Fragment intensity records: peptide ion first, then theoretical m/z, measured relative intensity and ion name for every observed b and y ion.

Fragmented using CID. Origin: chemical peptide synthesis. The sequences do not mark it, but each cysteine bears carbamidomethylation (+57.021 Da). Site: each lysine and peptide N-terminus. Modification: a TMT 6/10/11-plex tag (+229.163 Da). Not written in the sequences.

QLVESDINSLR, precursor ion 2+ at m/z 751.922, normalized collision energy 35
288.20=1 = y2
301.68=4 = y5^2+
358.23=31 = b1
359.20=4 = y6^2+
375.24=2 = y3
471.31=24 = b2
489.28=3 = y4
570.38=25 = b3
602.36=100 = y5
699.42=27 = b4
717.39=3 = y6
786.46=4 = b5
804.42=23 = y7
901.48=87 = b6
933.46=22 = y8
1014.57=10 = b7
1032.53=23 = y9
1128.61=8 = b8
1145.62=24 = y10
1215.64=4 = b9
1328.73=5 = b10

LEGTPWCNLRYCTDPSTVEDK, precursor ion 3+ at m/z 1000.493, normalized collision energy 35
343.25=23 = b1
376.28=82 = y1
472.30=32 = b2
491.30=19 = y2
502.78=2 = y7^2+
529.32=16 = b3
560.29=2 = y8^2+
610.81=5 = y9^2+
620.35=18 = y3
630.37=42 = b4
719.41=16 = y4
727.42=4 = b5
728.88=11 = b10^2+
772.36=14 = y11^2+
810.41=12 = b11^2+
820.46=11 = y5
850.41=14 = y12^2+
890.43=16 = b12^2+
906.95=7 = y13^2+
907.49=12 = y6
913.50=25 = b6
940.95=21 = b13^2+
963.98=21 = y14^2+
1004.55=47 = y7
1043.99=7 = y15^2+
1046.99=7 = b15^2+
1073.53=9 = b7
1090.51=7 = b16^2+
1119.57=7 = y8
1141.03=7 = b17^2+
1185.56=32 = y17^2+
1187.57=11 = b8
1190.57=5 = b18^2+
1220.62=7 = y9
1236.08=9 = y18^2+
1255.09=7 = b19^2+
1264.59=26 = y19^2+
1300.66=14 = b9
1312.60=100 = b20^2+
1329.11=21 = y20^2+
1380.65=9 = y10
1456.76=4 = b10
1543.71=7 = y11
1699.82=4 = y12
1995.93=11 = b14

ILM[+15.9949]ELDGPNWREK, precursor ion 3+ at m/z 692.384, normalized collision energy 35
343.25=5 = b1
376.28=8 = y1
505.32=3 = y2
558.31=100 = y7^2+
661.42=5 = y3
672.37=16 = y9^2+
850.44=5 = b12^2+
866.95=5 = y12^2+
960.53=50 = b6
961.54=21 = y5

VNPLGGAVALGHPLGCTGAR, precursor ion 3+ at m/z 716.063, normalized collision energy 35
329.24=2 = b1
416.21=5 = y8^2+
443.28=8 = b2
484.74=7 = y9^2+
513.25=6 = y10^2+
540.33=2 = b3
564.26=3 = y5
569.79=6 = y11^2+
605.31=7 = y12^2+
621.28=9 = y6
653.42=4 = b4
654.85=6 = y13^2+
658.39=53 = b12^2+
690.36=2 = y14^2+
734.36=7 = y7
747.39=3 = y16^2+
763.46=4 = b14^2+
767.46=6 = b6
791.97=4 = b15^2+
831.41=100 = y8
838.50=18 = b7
852.45=6 = y18^2+
871.98=4 = b16^2+
909.48=11 = y19^2+
922.51=2 = b17^2+
937.57=14 = b8
951.02=5 = b18^2+
968.47=12 = y9
986.54=9 = b19^2+
1008.60=16 = b9
1025.49=25 = y10
1121.69=12 = b10
1138.58=7 = y11
1178.71=33 = b11
1209.62=6 = y12
1308.68=2 = y13
1315.77=2 = b12

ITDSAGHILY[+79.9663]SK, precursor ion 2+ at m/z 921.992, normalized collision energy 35
343.25=14 = b1
376.28=16 = y1
444.30=7 = b2
456.24=1 = b7^2+
463.31=16 = y2
512.78=1 = b8^2+
535.29=2 = y6^2+
559.33=100 = b3
569.33=2 = b9^2+
642.83=2 = y9^2+
646.36=15 = b4
690.84=5 = b10^2+
700.34=3 = y10^2+
706.34=27 = y3
717.40=24 = b5
734.36=3 = b11^2+
750.87=9 = y11^2+
774.42=16 = b6
819.42=44 = y4
911.48=12 = b7
932.51=16 = y5
1024.56=29 = b8
1069.56=18 = y6
1126.59=31 = y7
1137.65=20 = b9
1197.62=12 = y8
1284.66=88 = y9
1380.68=10 = b10
1399.68=5 = y10
1467.71=6 = b11
1500.73=10 = y11

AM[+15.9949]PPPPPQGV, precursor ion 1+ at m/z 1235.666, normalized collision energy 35
400.22=5 = y4
448.24=5 = b2
497.27=22 = y5
545.30=3 = b3
594.32=67 = y6
642.35=2 = b4
691.38=27 = y7
788.43=100 = y8
935.47=5 = y9
1061.57=11 = b8
1118.59=7 = b9

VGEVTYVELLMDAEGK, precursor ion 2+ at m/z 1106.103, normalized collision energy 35
329.24=4 = b1
376.28=10 = y1
386.26=6 = b2
433.30=36 = y2
515.30=46 = b3
562.34=11 = y3
614.37=28 = b4
633.38=100 = y4
667.37=1 = y10^2+
715.42=30 = b5
748.40=32 = y5
878.48=47 = b6
879.44=69 = y6
977.55=59 = b7
992.53=36 = y7
1219.68=48 = b9
1234.66=45 = y9
1332.76=49 = b10
1333.72=70 = y10
1463.80=14 = b11
1496.79=19 = y11
1578.83=56 = b12
1597.83=32 = y12
1649.87=8 = b13
1696.90=17 = y13
1778.91=19 = b14
1825.95=3 = y14
1835.93=6 = b15
1882.97=13 = y15

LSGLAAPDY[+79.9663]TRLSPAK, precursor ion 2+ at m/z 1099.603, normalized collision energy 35
343.25=11 = b1
376.28=54 = y1
430.29=18 = b2
447.31=2 = y2
487.31=19 = b3
544.37=20 = y3
600.39=44 = b4
622.83=3 = y8^2+
631.40=21 = y4
671.43=82 = b5
680.35=2 = y9^2+
728.87=11 = y10^2+
742.47=100 = b6
744.48=14 = y5
764.39=13 = y11^2+
784.41=29 = b12^2+
799.91=8 = y12^2+
827.92=8 = b13^2+
839.52=10 = b7
856.45=13 = y13^2+
876.45=2 = b14^2+
884.96=19 = y14^2+
900.58=21 = y6
928.48=39 = y15^2+
954.55=72 = b8
1001.63=57 = y7
1197.58=3 = b9
1244.66=47 = y8
1359.69=20 = y9
1454.72=7 = b11
1456.74=96 = y10
1527.78=70 = y11
1567.81=12 = b12
1598.81=17 = y12
1654.84=9 = b13
1711.90=4 = y13
1751.89=1 = b14
1768.92=15 = y14
1822.93=22 = b15
1855.95=10 = y15

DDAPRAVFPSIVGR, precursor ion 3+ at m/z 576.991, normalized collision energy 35
175.12=1 = y1
314.69=3 = y6^2+
331.21=1 = y3
345.20=11 = b1
388.23=4 = y7^2+
392.71=9 = b5^2+
428.23=2 = b6^2+
444.29=2 = y4
460.22=66 = b2
477.76=3 = b7^2+
531.26=12 = b3
551.33=5 = y10^2+
599.82=4 = b9^2+
628.31=21 = b4
635.37=100 = y12^2+
643.34=15 = b10^2+
692.89=29 = y13^2+
699.88=21 = b11^2+
749.42=12 = b12^2+
775.45=8 = y7
777.93=14 = b13^2+
874.51=4 = y8
945.55=9 = y9

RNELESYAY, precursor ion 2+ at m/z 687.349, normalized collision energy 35
253.12=3 = y2
371.72=3 = b4^2+
386.27=1 = b1
436.25=24 = b5^2+
479.76=22 = b6^2+
500.31=2 = b2
561.29=66 = b7^2+
596.81=100 = b8^2+
629.36=5 = b3
742.44=3 = b4
871.48=8 = b5
958.52=7 = b6
1121.58=8 = b7
1192.62=5 = b8

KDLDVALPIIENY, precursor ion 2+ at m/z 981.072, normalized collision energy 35
296.12=1 = y2
425.17=2 = y3
538.25=3 = y4
550.84=29 = b6^2+
587.43=2 = b1
607.38=42 = b7^2+
655.91=21 = b8^2+
702.46=10 = b2
712.45=28 = b9^2+
748.39=33 = y6
768.99=24 = b10^2+
815.54=2 = b3
833.51=35 = b11^2+
861.47=6 = y7
890.53=48 = b12^2+
930.57=23 = b4
932.51=2 = y8
1029.63=12 = b5
1031.58=2 = y9
1100.67=28 = b6
1213.76=100 = b7
1423.89=9 = b9
1536.98=4 = b10
1666.02=1 = b11